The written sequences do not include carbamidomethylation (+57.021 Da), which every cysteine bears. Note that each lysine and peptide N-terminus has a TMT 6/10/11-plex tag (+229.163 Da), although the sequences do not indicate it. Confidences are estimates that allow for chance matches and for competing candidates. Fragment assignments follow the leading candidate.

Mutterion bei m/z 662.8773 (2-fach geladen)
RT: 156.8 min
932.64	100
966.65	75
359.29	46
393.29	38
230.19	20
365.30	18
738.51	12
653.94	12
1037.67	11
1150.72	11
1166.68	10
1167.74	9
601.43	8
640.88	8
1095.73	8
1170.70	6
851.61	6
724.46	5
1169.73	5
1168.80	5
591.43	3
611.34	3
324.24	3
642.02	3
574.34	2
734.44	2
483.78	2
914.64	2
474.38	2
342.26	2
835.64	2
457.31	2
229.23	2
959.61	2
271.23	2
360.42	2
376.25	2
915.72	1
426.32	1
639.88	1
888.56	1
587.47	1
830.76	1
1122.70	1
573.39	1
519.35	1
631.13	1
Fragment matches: 342.26 is y3-NH3 | 359.29 is y3 | 360.42 is y3 M+1 | 365.30 is a1 | 393.29 is b1 | 474.38 is y4 | 573.39 is b3-H2O | 591.43 is b3 | 653.94 is p-H2O++ | 734.44 is y6 | 738.51 is b4 | 851.61 is b5 | 914.64 is y8-H2O | 915.72 is y8-H2O M+1 | 932.64 is y8 | 966.65 is b6 | 1037.67 is b7 | 1150.72 is b8
Possible peptides:
#1 YPTFIDALR	firm, 99%
PTMs: only the fixed ones
Chemical formula: C60[13C]4H98N13[15N]O16
Calculated monoisotopic mass: 1323.7390 Da
Precursor error: +0.8 ppm
Explained intensity: 74%
Bond coverage: 7 of 8
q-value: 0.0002
Source protein: Pescadillo homolog (PES1, O00541)
Location: 124-132
Observed mass: 1323.740 Da

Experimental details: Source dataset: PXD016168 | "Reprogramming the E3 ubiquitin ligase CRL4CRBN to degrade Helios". The sample derives from Homo sapiens. Proteolysis: trypsin. Setup: Orbitrap Fusion Lumos, CID. The fragment scans are low resolution (about ±0.5 m/z).